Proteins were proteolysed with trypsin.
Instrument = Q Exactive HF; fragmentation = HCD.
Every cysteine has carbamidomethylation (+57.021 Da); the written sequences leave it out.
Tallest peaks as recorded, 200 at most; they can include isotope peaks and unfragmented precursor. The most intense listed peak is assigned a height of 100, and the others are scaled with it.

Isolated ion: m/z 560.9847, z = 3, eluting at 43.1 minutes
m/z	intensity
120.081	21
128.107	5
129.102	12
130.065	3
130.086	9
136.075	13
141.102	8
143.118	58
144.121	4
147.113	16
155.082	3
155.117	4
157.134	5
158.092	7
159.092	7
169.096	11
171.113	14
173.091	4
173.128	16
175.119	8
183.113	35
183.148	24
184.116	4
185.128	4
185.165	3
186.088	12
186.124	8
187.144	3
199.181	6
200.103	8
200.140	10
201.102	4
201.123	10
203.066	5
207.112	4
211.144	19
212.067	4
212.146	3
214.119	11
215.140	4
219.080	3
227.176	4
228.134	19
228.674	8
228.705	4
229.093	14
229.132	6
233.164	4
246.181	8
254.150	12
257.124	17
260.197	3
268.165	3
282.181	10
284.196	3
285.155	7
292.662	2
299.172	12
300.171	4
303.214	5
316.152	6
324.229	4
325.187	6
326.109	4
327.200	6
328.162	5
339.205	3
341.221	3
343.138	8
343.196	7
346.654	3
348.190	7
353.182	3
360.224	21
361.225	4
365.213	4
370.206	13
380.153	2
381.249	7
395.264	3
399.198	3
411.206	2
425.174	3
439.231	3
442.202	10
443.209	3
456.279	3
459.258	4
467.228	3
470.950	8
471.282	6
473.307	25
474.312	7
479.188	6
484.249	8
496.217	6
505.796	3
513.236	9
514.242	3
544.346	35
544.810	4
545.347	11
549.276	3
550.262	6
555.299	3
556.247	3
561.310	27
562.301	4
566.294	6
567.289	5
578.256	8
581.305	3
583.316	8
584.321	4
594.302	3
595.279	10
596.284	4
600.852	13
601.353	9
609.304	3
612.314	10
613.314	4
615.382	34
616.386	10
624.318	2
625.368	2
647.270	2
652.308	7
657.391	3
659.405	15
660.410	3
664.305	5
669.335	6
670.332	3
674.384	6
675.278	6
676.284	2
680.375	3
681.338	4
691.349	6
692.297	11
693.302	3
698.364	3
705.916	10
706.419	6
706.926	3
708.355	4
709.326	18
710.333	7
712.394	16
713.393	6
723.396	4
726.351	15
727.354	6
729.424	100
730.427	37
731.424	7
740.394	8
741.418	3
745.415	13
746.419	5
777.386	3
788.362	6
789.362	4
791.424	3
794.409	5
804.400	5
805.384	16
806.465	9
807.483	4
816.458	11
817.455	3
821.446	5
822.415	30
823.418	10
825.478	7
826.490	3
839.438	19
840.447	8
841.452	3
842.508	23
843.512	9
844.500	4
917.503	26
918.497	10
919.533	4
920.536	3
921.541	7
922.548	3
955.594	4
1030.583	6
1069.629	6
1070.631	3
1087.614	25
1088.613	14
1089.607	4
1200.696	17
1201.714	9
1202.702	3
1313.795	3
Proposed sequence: GLNNNVNLLNAALNVK (confidence 0.99)
Bond coverage: 14 of 15
Assignments: y7 = 729.424, a2 = 143.118, y7 M+1 = 730.427, y5 = 544.346, y6 = 615.382, b8-NH3 = 822.415, y4 = 473.307, y8 = 842.508, y3 = 360.224, b8 = 839.438, internal-LN = 228.134, b7-NH3 = 709.326, internal-NAA = 257.124, y7-NH3 = 712.394, y1 = 147.113, b7 = 726.351, b2 = 171.113, internal-NN = 229.093, internal-LNAA = 370.206, internal-LNA = 299.172, y1-H2O = 129.102, internal-NA = 186.088, y5 M+1 = 545.347, internal-NV = 214.119, b6 = 612.314, b6-NH3 = 595.279, internal-LN-CO = 200.140, b8-NH3 M+1 = 823.418, y6 M+1 = 616.386, internal-NNNV = 442.202, b5 = 513.236, y8 M+1 = 843.512, y1-NH3 = 130.086, y2 = 246.181, b8 M+1 = 840.447, internal-NNN = 343.138, internal-NV-CO = 186.124, y3-NH3 = 343.196, y7 M+2 = 731.424, internal-NA-CO = 158.092, b3 = 285.155, y8-NH3 = 825.478, y4 M+1 = 474.312, b7-NH3 M+1 = 710.333, internal-VNL = 327.200, b7 M+1 = 727.354, internal-LL-CO = 199.181, b5-NH3 = 496.217, y7-NH3 M+1 = 713.393, y10 = 1069.629, internal-NNV = 328.162, internal-AL-CO = 157.134, b6-NH3 M+1 = 596.284, internal-AL = 185.128, b6 M+1 = 613.314, a2 M+1 = 144.121, internal-LL = 227.176, y9 = 955.594, y3 M+1 = 361.225, y7++ = 365.213, y4-NH3 = 456.279, b8 M+2 = 841.452, b4 = 399.198, b5 M+1 = 514.242, internal-NLL = 341.221, y10 M+1 = 1070.631, internal-NNNV M+1 = 443.209, b6-H2O = 594.302